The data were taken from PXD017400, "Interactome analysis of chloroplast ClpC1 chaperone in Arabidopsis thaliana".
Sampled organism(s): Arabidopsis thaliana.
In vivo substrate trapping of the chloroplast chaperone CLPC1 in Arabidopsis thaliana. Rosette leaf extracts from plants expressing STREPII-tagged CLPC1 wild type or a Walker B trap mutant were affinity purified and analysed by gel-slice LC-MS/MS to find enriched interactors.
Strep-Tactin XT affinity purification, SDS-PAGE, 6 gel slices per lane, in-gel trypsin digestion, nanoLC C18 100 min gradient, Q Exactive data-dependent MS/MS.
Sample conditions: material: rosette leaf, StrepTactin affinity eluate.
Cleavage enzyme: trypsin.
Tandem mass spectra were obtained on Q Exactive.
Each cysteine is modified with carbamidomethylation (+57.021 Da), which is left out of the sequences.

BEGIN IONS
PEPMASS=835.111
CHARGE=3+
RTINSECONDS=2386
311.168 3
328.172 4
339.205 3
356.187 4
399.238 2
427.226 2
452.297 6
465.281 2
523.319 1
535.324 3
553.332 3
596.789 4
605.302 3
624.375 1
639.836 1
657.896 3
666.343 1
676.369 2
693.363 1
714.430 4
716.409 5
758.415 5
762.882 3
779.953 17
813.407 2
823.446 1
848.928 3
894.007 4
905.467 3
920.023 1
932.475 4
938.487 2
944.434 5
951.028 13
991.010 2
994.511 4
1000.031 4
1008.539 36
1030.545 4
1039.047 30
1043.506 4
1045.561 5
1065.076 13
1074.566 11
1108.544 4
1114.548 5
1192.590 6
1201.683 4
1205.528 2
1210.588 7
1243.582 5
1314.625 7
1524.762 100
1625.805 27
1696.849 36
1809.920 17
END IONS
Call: ANAVAPAVIATPLAEAVYDDEFKK (99%)
Modified residues: none
Elemental formula: C114H179N27O36
Share of listed intensity explained: 61%
Backbone bonds with an ion: 12 of 23
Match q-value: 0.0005
From protein: Tropinone reductase homolog At1g07440 (At1g07440, P0DKI3)
Organism: Arabidopsis thaliana
Observed mass: 2502.311 Da
Peak assignments: [(339.205, "internal-AVAP"), (356.187, "b4"), (399.238, "a5"), (427.226, "b5"), (553.332, "internal-PAVIAT"), (666.343, "y5"), (676.369, "b8-H2O"), (762.882, "y13²⁺"), (813.407, "y14²⁺"), (848.928, "y15²⁺"), (905.467, "y16²⁺"), (944.434, "y7"), (1030.545, "y19-NH3²⁺"), (1039.047, "y19²⁺"), (1043.506, "y8"), (1074.566, "y20²⁺"), (1114.548, "y9"), (1243.582, "y10"), (1314.625, "y11"), (1524.762, "y13"), (1625.805, "y14"), (1696.849, "y15"), (1809.920, "y16")]